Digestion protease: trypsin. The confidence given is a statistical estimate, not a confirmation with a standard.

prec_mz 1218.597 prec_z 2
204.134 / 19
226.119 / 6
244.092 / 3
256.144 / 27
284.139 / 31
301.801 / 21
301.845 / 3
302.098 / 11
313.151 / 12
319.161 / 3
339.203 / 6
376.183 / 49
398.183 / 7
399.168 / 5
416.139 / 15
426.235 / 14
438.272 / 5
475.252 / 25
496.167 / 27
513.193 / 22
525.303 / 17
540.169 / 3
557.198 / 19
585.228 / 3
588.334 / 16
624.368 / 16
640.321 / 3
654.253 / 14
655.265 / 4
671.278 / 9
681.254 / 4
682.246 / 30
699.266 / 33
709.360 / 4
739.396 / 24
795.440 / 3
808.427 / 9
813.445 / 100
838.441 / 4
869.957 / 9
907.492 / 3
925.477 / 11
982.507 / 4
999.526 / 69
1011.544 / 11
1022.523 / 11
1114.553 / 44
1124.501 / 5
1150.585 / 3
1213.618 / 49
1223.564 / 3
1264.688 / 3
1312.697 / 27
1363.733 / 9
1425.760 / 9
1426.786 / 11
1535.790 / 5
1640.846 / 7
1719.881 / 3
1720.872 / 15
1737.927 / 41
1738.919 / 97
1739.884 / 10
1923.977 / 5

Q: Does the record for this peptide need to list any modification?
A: No modification to report.

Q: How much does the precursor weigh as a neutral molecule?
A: 2435.179 Da, i.e. (m/z − 1.00728) × 2.

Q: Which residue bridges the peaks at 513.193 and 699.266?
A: Here the gap is 186.073, a match for tryptophan (W) with its residue mass of 186.079.

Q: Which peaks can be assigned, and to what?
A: 204.134 = y2; 226.119 = int(PQ); 244.092 = int(EN); 256.144 = int(PW-CO); 284.139 = int(PW); 302.098 = b3; 313.151 = int(PSQ); 319.161 = y3; 339.203 = int(PQL); 376.183 = y4; 398.183 = int(NPW); 399.168 = int(DWP); 416.139 = b4; 426.235 = int(PSQL); 438.272 = int(PQLV); 475.252 = y5; 496.167 = b5-NH3; 513.193 = b5; 525.303 = int(PSQLV); 588.334 = y6; 624.368 = int(PSQLVV); 671.278 = a6; 681.254 = b6-H2O; 682.246 = b6-NH3; 699.266 = b6; 795.440 = y8-H2O; 813.445 = y8; 982.507 = y9-NH3; 999.526 = y9; 1114.553 = y10; 1124.501 = b10; 1213.618 = y11; 1223.564 = b11; 1312.697 = y12; 1425.760 = y13; 1640.846 = y15; 1719.881 = y16-H2O; 1720.872 = y16-NH3; 1737.927 = y16; 1923.977 = y17

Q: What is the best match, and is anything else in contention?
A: DGENPWPSQLVVDWPQLVGDGK, very high

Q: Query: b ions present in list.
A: b3, b4, b5, b6, b10 and b11.

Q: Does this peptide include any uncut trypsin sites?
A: Missed cleavages: none.

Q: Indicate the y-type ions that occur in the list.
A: y2, y3, y4, y5, y6, y8, y9, y10, y11, y12, y13, y15, y16 and y17.

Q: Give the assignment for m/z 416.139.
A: At m/z 416.139: b4, corresponding to the first 4 residues (DGEN), charge 1+.